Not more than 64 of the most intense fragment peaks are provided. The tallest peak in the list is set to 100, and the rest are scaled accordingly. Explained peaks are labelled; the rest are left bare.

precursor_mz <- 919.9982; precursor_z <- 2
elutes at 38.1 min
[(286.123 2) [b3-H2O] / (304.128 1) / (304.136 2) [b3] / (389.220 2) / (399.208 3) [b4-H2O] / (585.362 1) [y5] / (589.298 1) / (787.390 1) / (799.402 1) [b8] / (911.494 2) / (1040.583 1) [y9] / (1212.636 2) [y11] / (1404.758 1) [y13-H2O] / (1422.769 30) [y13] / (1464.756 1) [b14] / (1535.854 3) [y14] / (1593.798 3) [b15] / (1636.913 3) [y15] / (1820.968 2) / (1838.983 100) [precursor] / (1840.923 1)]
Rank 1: MATIPIGDQGRNPIEVK
Match probability: 0.99
Mods: none; Theoretical neutral mass: 1837.9720 Da; Mass error: +5.3 ppm; Explained intensity: 94%; Bond coverage: 8 of 16; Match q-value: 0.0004; Residues whose order the peaks leave open: M1-A2, P5-I6, G7-D8, Q9-N12, P13-I14, V16-K17

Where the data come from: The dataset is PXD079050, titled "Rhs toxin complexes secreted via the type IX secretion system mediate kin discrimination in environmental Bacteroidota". Organism: Chryseobacterium nematophagum. Sample details: material: culture supernatant (secreted proteins); genotype: wild type; time: overnight culture; extract: TCA precipitation. The proteins were cleaved with trypsin. Note that the instrument was timsTOF HT.